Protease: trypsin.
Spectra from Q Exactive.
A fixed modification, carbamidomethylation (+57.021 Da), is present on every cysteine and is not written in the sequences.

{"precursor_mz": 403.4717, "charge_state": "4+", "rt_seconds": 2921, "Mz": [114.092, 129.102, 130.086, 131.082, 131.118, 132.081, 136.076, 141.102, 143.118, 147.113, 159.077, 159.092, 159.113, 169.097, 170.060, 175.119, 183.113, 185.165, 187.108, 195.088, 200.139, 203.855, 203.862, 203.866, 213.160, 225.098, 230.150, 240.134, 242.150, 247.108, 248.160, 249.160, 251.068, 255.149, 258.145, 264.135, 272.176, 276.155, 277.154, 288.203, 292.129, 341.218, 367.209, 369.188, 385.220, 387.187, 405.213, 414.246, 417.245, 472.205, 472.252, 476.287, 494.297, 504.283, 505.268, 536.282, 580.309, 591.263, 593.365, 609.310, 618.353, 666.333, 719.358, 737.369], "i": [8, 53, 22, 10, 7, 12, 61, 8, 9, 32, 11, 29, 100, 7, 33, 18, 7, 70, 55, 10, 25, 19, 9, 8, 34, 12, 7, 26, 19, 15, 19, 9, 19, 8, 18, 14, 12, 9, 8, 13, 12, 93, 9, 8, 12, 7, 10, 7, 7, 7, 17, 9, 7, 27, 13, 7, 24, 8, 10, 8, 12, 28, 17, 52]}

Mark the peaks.
| m/z | ion |
|---|---|
| 129.102 | y(1)-H2O |
| 130.086 | y(1)-NH3 |
| 131.082 | int(AS-CO) |
| 136.076 | Y immonium |
| 147.113 | y(1) |
| 159.077 | int(AS) |
| 159.113 | int(SV-CO) |
| 169.097 | int(SV-H2O) |
| 185.165 | a(2) |
| 187.108 | int(SV) |
| 195.088 | int(GH) |
| 213.160 | b(2) |
| 225.098 | int(HS) |
| 230.150 | y(2)-H2O |
| 240.134 | int(ASV-H2O) |
| 242.150 | int(IQ) |
| 248.160 | y(2) |
| 249.160 | int(YL-CO) |
| 258.145 | int(ASV) |
| 264.135 | int(QY-CO) |
| 277.154 | int(YL) |
| 292.129 | int(QY) |
| 341.218 | b(3) |
| 367.209 | y(3)-H2O |
| 369.188 | y(7)++ |
| 385.220 | y(3) |
| 405.213 | int(IQY) |
| 472.252 | y(4) |
| 476.287 | a(4) |
| 504.283 | b(4) |
| 609.310 | y(5) |
| 666.333 | y(6) |
| 719.358 | y(7)-H2O |
| 737.369 | y(7) |

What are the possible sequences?
1. VIQYLASVAGHSHTK	secure, 99%

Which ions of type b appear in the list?
b2, b3 and b4.

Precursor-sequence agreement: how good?
The m/z calculates to 403.4717, so the error is 0.0 ppm.

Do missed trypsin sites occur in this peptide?
None present.